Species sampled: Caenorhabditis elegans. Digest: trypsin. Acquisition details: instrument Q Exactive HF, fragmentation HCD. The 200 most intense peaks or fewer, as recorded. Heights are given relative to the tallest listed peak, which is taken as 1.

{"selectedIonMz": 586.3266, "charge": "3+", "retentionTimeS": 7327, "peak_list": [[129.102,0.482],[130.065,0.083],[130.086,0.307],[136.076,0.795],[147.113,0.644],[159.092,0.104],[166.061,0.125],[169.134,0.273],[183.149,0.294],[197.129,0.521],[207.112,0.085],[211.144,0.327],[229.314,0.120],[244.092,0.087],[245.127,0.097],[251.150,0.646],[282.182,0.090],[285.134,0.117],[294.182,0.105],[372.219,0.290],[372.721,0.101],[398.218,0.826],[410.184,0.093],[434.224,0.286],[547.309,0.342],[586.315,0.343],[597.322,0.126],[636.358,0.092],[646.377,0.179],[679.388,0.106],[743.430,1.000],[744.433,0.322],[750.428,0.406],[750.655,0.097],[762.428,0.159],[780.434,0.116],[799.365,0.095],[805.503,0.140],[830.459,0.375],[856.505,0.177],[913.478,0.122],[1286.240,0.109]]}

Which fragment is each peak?
147.11: y1, 434.22: y4, 547.31: y5, 646.38: y6, 743.43: y7, 372.22: y7^2+, 830.46: y8, 251.15: b2, 398.22: b3, 679.39: b6, 780.43: b7, 129.10: y1-H2O, 130.09: y1-NH3, 762.43: b7-H2O, 169.13: PV-CO internal, 183.15: PL-CO internal, 197.13: PV internal, 211.14: PL internal, 245.13: FP internal, 282.18: PLA internal, 285.13: HF internal, 597.32: PVISAE internal, 372.72: y7^2+ iso1, 744.43: y7 iso1

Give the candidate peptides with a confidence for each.
IHFPLATFSPVISAEK [high]

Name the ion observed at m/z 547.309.
The peak at m/z 547.309 is y5: the last 5 residues (ISAEK), charge 1+.